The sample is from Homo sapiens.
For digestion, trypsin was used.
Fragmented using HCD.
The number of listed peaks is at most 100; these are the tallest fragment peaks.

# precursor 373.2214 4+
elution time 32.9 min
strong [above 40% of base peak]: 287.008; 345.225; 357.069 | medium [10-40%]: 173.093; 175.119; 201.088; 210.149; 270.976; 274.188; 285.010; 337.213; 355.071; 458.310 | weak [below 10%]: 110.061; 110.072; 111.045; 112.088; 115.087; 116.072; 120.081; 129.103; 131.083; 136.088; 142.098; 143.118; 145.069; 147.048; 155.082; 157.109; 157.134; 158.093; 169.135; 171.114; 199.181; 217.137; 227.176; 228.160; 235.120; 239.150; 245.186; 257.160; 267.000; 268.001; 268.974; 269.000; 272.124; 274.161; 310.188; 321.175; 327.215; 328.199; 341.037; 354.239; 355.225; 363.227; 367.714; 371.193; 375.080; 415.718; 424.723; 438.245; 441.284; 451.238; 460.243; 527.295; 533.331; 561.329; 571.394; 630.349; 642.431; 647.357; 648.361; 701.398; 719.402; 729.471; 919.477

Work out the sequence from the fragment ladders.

The precursor appears at m/z 373.2214 with charge 4+; its neutral mass is 1488.856 Da.

y ions, from the C-terminus, starting at water plus a proton (19.018):
y1 175.119: +156.101 = R
y2 274.188: +99.069 = V
y3 345.225: +71.037 = A
y4 458.310: +113.085 = L/I
y5 571.394: +113.084 = L/I
y6 642.431: +71.037 = A
End of the y ladder to MH+: 847.43 = a stretch that the mass alone does not identify

b ions: N-terminus first, starting mass one proton (1.007):
b2 201.088: +200.081 = perhaps A + E (order unknown)
b3 272.124: +71.036 = A
b4 371.193: +99.069 = V
b5 527.295: +156.102 = R
b 919.477: +392.182 = a stretch that the mass alone does not identify

Joining the ladders at b 527.295 and y 642.431: 321.15 = a stretch that the mass alone does not identify

Partial sequence: [gap 200.081]AVR[gap 321.15]ALLAVR. I and L are not distinguished.

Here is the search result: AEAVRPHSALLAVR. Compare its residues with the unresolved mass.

The gap of 200.081 is AE, calculated 200.080.
The gap of 321.15 is PHS, calculated 321.144.
Peptide mass: 1488.852 Da (calculated).

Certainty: firm, 99%
Ions assigned:
  110.072 immonium H
  112.088 immonium R-17
  157.109 y(1)-18
  158.093 y(1)-17
  173.093 a(2)
  175.119 y(1)
  201.088 b(2)
  257.160 y(2)-17
  272.124 b(3)
  274.188 y(2)
  327.215 y(3)-18
  328.199 y(3)-17
  345.225 y(3)
  371.193 b(4)
  415.718 b(8)-18^2+
  424.723 b(8)^2+
  441.284 y(4)-17
  451.238 b(9)-18^2+
  458.310 y(4)
  460.243 b(9)^2+
  527.295 b(5)
  571.394 y(5)
  642.431 y(6)
  701.398 y(13)-17^2+
  919.477 b(9)